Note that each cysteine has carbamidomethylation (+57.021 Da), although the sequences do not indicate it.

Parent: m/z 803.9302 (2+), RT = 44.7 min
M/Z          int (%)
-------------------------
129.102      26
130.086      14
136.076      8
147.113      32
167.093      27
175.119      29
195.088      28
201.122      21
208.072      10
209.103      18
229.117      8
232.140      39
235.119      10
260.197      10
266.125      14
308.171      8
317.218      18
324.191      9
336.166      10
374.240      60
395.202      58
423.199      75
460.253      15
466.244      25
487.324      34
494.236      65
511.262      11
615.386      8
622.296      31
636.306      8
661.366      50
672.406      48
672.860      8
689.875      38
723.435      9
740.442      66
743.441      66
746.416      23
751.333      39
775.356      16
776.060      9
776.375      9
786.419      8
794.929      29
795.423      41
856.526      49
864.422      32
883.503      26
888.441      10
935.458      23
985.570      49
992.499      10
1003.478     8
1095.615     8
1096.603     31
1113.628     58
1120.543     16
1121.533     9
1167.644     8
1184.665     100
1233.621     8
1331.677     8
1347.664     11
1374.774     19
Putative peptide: DLGHAQEIAGQLGGLK
ID confidence: secure, 99%
Molecular formula: C69H115N21O23 | Mass error: -1.0 ppm | Explained intensity: 78% | Protein's organism: Frankia alni | Neutral mass: 1605.846 Da | Stretches of unproven order: none
Marked peaks: 129.102 (y1-H2O) | 130.086 (y1-NH3) | 147.113 (y1) | 167.093 (internal-GH-CO) | 195.088 (internal-GH) | 201.122 (a2) | 209.103 (internal-HA) | 229.117 (b2) | 260.197 (y2) | 266.125 (internal-GHA) | 308.171 (internal-LGH) | 317.218 (y3) | 374.240 (y4) | 395.202 (a4) | 423.199 (b4) | 466.244 (a5) | 487.324 (y5) | 494.236 (b5) | 615.386 (y6) | 622.296 (b6) | 661.366 (y13++) | 672.406 (y7) | 689.875 (y14++) | 743.441 (y8) | 746.416 (y15++) | 751.333 (b7) | 794.929 (p-H2O++) | 795.423 (p-NH3++) | 856.526 (y9) | 864.422 (b8) | 935.458 (b9) | 985.570 (y10) | 1095.615 (y11-H2O) | 1096.603 (y11-NH3) | 1113.628 (y11) | 1120.543 (b11) | 1167.644 (y12-NH3) | 1184.665 (y12) | 1233.621 (b12) | 1347.664 (b14)

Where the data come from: Organism(s): Frankia alni ACN14a. The enzyme used for digestion was trypsin. Which instrument? Q Exactive.